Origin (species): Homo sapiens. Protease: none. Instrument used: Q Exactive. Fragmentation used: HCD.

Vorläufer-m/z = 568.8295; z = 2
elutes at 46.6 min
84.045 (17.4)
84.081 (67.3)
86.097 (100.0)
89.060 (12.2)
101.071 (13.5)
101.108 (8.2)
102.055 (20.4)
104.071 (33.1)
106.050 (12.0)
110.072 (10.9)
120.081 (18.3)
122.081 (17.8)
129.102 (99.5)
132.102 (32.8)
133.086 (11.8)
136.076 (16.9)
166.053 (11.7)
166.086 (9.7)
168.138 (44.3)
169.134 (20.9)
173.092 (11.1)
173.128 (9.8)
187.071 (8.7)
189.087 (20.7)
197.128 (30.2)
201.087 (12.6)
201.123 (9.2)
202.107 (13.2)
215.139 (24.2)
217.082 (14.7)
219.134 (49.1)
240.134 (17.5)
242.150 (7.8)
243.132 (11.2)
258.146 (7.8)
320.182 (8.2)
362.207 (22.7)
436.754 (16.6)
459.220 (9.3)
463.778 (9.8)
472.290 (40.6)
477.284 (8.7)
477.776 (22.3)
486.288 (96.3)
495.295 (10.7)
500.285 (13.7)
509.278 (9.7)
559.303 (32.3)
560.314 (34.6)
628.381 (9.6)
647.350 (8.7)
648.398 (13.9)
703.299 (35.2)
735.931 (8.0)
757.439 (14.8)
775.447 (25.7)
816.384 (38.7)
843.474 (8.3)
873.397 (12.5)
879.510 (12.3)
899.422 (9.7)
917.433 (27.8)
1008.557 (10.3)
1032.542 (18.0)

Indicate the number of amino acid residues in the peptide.
Residues: 9.

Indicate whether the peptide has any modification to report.
None to report.

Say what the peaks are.
84.045 is immonium E-H2O | 84.081 is immonium K-NH3 | 101.108 is a1 | 102.055 is immonium E | 120.081 is immonium F | 166.086 is y1 | 240.134 is b2-H2O | 258.146 is b2 | 362.207 is y3 | 436.754 is b7^2 | 472.290 is a4 | 477.284 is b8-H2O^2 | 477.776 is b8-NH3^2 | 486.288 is b8^2 | 500.285 is b4 | 509.278 is y4 | 560.314 is prec-NH3^2 | 628.381 is b5 | 757.439 is b6-H2O | 775.447 is b6 | 879.510 is y7 | 1008.557 is y8

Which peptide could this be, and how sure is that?
KENKKFPVF (99%)